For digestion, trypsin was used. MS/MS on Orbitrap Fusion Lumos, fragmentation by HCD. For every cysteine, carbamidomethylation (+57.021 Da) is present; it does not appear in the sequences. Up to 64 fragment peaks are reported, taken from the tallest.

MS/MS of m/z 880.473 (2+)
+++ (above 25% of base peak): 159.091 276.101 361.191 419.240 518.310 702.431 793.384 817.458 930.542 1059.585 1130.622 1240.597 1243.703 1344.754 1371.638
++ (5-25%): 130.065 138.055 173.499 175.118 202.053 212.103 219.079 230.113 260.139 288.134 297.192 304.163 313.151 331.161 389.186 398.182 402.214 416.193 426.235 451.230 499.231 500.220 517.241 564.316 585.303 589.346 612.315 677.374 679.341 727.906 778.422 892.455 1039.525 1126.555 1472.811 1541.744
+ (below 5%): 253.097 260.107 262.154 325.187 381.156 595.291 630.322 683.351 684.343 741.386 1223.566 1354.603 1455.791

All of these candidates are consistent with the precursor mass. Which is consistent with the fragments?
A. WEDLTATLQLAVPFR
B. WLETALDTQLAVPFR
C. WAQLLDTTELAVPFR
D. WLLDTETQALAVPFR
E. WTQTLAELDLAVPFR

Answer: E, WTQTLAELDLAVPFR. Counting the matched b and y ions gives 5 for A, 5 for B, 5 for C, 5 for D and 16 for E.

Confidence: 0.99
Annotated peaks: immonium W at 159.091, y1 at 175.118, internal TQ-H2O at 212.103, internal TQ at 230.113, a2 at 260.139, b2 at 288.134, internal TQT-H2O at 313.151, internal TQT at 331.161, b3-H2O at 398.182, y3-NH3 at 402.214, b3 at 416.193, y3 at 419.240, b4-H2O at 499.231, b4-NH3 at 500.220, b4 at 517.241, y4 at 518.310, y5 at 589.346, b5-H2O at 612.315, b5 at 630.322, b6-H2O at 683.351, y6 at 702.431, y13-H2O++ at 727.906, y14-H2O++ at 778.422, y7 at 817.458, y8 at 930.542, y9 at 1059.585, y10 at 1130.622, y11 at 1243.703, y12 at 1344.754, y13-NH3 at 1455.791, y13 at 1472.811